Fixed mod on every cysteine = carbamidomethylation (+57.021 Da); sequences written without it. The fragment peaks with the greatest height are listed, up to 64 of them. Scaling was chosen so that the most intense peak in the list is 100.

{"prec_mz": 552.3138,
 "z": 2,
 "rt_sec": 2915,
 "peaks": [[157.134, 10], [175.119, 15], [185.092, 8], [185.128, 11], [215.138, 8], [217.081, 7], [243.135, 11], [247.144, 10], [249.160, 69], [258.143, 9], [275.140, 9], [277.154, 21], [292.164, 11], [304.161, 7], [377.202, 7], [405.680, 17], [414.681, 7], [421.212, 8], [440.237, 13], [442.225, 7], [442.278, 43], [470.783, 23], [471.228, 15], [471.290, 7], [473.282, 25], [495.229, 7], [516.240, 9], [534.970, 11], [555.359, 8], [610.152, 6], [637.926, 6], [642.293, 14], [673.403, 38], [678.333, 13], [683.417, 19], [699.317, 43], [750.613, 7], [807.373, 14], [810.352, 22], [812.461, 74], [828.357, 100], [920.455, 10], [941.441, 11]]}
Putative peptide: YKEQIPLGR (prob. 0.99)
Chemical formula: C50H82N14O14; Theoretical neutral mass: 1102.6135 Da; Mass error: -0.4 ppm; Share of listed intensity explained: 27%; Cleavages seen: 6 of 8; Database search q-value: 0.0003; Protein match: 3-oxoacyl-[acyl-carrier-protein] reductase FabG (fabG, O67610); Residues: 206-214; Stretches of unproven order: P6-G8
Fragment matches:
- 175.119: y1
- 275.140: b4^2+
- 292.164: b2
- 421.212: b3
- 442.278: y4
- 470.783: y8^2+
- 555.359: y5
- 683.417: y6
- 812.461: y7

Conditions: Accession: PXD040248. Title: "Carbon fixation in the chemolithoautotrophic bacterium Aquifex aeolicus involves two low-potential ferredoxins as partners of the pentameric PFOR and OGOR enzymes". The origin of the sample is Aquifex aeolicus. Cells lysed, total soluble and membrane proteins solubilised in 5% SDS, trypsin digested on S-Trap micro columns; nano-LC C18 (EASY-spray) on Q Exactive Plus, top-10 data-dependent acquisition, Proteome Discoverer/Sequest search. Conditions of this sample: strain: VF5; material: cells; medium: SME mineral medium with H2/CO2 and thiosulfate; time: late exponential phase; extract: soluble fraction. Proteins were proteolysed with trypsin. Acquired with HCD fragmentation.